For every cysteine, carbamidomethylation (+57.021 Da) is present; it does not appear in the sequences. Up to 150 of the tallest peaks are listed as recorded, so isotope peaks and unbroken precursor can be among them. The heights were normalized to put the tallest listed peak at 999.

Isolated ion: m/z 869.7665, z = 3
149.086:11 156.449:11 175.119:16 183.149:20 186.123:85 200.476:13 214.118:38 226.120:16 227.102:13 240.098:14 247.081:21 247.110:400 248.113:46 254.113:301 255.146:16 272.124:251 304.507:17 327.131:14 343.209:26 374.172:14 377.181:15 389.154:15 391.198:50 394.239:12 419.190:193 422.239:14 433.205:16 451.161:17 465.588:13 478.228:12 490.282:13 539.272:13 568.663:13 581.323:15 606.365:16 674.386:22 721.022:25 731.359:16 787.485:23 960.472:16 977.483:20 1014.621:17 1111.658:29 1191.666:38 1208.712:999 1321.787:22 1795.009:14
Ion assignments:
m/z 186.123: a2
m/z 214.118: b2
m/z 247.110: y2
m/z 248.113: y2 iso1
m/z 377.181: b3
m/z 478.228: b4
m/z 960.472: b9-NH3
m/z 977.483: b9
Possible sequences:
#1 NVYTSEVLAVVMQQLMEQSPLPM - low, 60%
Neutral mass: 2606.278 Da

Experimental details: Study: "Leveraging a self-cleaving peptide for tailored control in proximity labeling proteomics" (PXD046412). The sample was obtained from Homo sapiens. Recorded for this sample: material: cells; extract: streptavidin pull-down of biotinylated proteins. The peptides result from digestion with trypsin. These spectra were measured on Q Exactive HF. These are deconvoluted peaks, so an ion of higher charge, the precursor included, can appear at its 1+ m/z.